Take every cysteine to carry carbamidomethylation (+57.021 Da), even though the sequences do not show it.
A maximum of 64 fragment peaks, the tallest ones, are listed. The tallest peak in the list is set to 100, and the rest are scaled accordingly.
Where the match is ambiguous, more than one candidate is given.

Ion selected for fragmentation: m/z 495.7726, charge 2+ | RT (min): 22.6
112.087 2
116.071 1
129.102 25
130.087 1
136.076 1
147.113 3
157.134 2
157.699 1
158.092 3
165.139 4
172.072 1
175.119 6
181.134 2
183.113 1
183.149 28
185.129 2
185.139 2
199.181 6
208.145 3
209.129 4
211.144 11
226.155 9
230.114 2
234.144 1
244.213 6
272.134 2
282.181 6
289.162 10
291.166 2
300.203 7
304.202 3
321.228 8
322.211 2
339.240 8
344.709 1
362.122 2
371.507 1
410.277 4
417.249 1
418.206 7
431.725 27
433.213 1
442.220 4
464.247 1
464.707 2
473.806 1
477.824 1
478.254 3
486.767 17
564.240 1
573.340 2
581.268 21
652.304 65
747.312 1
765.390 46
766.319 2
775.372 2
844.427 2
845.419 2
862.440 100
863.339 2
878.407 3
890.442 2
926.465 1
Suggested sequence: KPIAYEGGR - 99%
Monoisotopic mass: 989.5294 Da
Precursor mass error: +1.2 ppm
Backbone bonds with an ion: 7 of 8
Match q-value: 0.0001
From protein: protein disulfide-isomerase (EHI_071590, C4MB38)
Protein positions: 249-257
Species: Entamoeba histolytica
Residues the ladder does not order: none
Annotation: y1 = 175.119; y3 = 289.162; y4 = 418.206; y5 = 581.268; y6 = 652.304; y7 = 765.390; y8 = 862.440; y8++ = 431.725; b2 = 226.155; b3 = 339.240; b4 = 410.277; b5 = 573.340; y1-NH3 = 158.092; y3-NH3 = 272.134; y5-NH3 = 564.240; y8-H2O = 844.427; y8-NH3 = 845.419; b2-H2O = 208.145; b2-NH3 = 209.129; b3-H2O = 321.228; b3-NH3 = 322.211; precursor-H2O++ = 486.767; int IA-CO = 157.134; int PI-CO = 183.149; int IA = 185.129; int PI = 211.144; int PIA = 282.181; immonium R-NH3 = 112.087; immonium Y = 136.076

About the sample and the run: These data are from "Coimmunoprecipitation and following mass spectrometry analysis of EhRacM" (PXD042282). Sample source (organism): Entamoeba histolytica HM-1:IMSS. Sample details: strain: HM-1:IMSS; material: trophozoites; genotype: empty vector (pEhEx-HA mock); treatment: DSP crosslinking; medium: BIS medium; extract: anti-HA co-immunoprecipitation eluate. Proteins were proteolysed with trypsin. The mass spectrometer was Orbitrap Fusion Lumos.